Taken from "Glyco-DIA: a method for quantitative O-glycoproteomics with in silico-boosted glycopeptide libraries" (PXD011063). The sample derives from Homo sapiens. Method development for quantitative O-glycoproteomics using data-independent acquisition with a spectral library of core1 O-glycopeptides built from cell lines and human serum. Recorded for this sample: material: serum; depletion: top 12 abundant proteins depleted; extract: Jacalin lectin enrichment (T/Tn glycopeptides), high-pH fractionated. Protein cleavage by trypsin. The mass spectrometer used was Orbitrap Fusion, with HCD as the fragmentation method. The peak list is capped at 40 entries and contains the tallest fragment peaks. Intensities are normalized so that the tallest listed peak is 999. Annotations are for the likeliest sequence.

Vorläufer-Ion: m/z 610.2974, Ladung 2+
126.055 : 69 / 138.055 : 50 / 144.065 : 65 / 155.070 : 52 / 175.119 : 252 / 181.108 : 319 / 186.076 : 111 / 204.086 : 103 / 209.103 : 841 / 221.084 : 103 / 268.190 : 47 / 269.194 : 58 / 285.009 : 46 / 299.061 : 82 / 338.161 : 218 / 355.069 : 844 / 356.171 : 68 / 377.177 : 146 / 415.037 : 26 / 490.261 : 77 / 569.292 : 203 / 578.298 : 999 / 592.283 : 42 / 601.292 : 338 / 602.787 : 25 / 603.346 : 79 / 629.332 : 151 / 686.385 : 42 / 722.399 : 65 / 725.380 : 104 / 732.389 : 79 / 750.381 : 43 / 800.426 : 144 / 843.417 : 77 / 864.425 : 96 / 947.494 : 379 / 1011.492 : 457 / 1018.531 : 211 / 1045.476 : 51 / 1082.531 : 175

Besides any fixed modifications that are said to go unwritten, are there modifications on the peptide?
Yes, modified as follows: oxidation on M5.

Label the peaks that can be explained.
y1 (175.12); a2 (181.11); b2 (209.10); b3-H2O (338.16); b3 (356.17); y3 (377.18); y4 (490.26); precursor-CH4SO(2+) (578.30); precursor-H2O(2+) (601.29); y5 (603.35); y6-CH4SO (686.39); y6 (750.38); y7-CH4SO (800.43); b7 (843.42); y7 (864.43); y8-CH4SO (947.49); y8 (1011.49); y9-CH4SO (1018.53); b9 (1045.48); y9 (1082.53)

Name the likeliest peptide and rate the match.
* HAFNM[Oxidation]LISDR (prob. 99%)

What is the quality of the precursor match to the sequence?
The error is -1.1 ppm, given a calculated m/z of 610.2980.

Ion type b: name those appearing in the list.
b2, b3, b7 and b9.

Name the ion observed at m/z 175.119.
m/z 175.119: y1, the last residue (R), charge 1+.